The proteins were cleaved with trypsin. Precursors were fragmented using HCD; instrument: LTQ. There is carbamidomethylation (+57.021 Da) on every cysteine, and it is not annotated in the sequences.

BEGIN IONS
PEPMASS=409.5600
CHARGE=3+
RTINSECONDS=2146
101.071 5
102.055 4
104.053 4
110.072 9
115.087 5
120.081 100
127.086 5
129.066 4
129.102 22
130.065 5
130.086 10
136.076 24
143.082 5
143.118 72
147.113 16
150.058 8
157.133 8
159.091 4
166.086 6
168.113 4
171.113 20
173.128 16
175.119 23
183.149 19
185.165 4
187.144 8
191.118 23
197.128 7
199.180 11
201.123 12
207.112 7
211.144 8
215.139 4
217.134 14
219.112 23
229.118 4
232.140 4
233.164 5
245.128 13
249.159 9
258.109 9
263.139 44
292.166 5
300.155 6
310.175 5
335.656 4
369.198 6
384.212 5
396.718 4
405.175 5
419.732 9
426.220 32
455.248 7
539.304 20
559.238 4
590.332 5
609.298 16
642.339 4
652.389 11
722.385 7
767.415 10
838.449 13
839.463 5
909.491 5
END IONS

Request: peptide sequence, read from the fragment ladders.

The uncharged mass of the precursor at m/z 409.5600 (3+) is 1225.658 Da.

y series, read from the C-terminus, starting from water plus a proton (19.018):
y1 175.119: +156.101 = R
y2 232.140: +57.021 = G
y3 369.198: +137.058 = H
y4 426.220: +57.022 = G
y5 539.304: +113.084 = L/I
y6 652.389: +113.085 = L/I
y7 767.415: +115.026 = D
y8 838.449: +71.034 = A
y9 909.491: +71.042 = A
Step from the final y ion to the whole peptide (MH+): 317.17 = a stretch of undetermined residues

The steps fix [gap 317.17]AADLLGHGR, where a mass stands for residues that they leave open. Any L could be I.

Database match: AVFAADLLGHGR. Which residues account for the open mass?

- AVF: calculated 317.174, observed 317.17
Calculated mass 1225.657 Da; observed 1225.658 Da.

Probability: 0.99
Fragment matches: 175.119 y1; 232.140 y2; 369.198 y3; 426.220 y4; 539.304 y5; 652.389 y6; 767.415 y7; 384.212 y7++; 838.449 y8; 419.732 y8++; 909.491 y9; 455.248 y9++; 171.113 b2; 143.118 a2; 115.087 int AA-CO; 143.082 int AA; 191.118 int FA-CO; 201.123 int DL-CO; 219.112 int FA; 229.118 int DL; 258.109 int AAD; 300.155 int ADL; 405.175 int FAAD; 110.072 Imm-H; 120.081 Imm-F